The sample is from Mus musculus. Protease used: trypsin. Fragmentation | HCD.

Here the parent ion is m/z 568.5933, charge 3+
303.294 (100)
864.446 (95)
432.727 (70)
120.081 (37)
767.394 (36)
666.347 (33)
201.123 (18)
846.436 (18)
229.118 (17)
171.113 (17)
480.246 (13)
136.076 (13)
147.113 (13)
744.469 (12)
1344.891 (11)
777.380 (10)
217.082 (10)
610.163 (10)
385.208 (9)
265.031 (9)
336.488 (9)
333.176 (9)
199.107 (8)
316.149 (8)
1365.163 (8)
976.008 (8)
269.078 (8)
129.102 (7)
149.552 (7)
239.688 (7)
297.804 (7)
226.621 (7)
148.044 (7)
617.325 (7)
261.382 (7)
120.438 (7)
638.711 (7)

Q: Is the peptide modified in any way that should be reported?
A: Yes (methylthio (MMTS) blocking on C3).

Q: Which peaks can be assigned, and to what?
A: 147.113: y1+, 333.176: y3+, 480.246: y4+, 666.347: y6+, 767.394: y7+, 864.446: y8+, 432.727: y8++, 229.118: b2+, 129.102: y1-H2O+, 316.149: y3-NH3+, 846.436: y8-H2O+, 201.123: a2+, 171.113: PT-CO internal, 199.107: PT internal, 217.082: SE internal, 265.031: DC(mmts) internal, 385.208: VPTS internal, 120.081: imm(F)

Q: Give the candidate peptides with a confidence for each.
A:
1. IDC(mmts)FSEVPTSVFGEK (99%)

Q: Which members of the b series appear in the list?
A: b2.

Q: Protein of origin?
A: Nucleolar protein 56 (Nop56, Q9D6Z1), residues 382 to 396.